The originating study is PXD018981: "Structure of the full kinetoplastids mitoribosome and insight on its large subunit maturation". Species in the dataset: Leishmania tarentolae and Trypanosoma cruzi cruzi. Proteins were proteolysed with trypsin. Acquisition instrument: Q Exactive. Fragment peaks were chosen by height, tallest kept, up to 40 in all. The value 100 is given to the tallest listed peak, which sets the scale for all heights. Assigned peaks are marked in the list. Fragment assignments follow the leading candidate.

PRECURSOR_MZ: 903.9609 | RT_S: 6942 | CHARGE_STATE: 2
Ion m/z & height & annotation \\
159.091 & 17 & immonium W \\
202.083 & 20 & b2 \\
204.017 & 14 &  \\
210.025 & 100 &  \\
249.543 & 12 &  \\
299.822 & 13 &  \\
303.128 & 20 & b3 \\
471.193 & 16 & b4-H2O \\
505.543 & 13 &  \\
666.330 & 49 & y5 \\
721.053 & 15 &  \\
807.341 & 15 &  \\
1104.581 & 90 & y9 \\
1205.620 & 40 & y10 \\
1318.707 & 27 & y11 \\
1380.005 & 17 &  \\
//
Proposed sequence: SNTWLTPDLIPQEHR 90%
Calculated mass: 1805.9060 Da
Backbone bonds with an ion: 6 of 14
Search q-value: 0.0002
Residues whose order the peaks leave open: S1-N2, P7-I10, P11-R15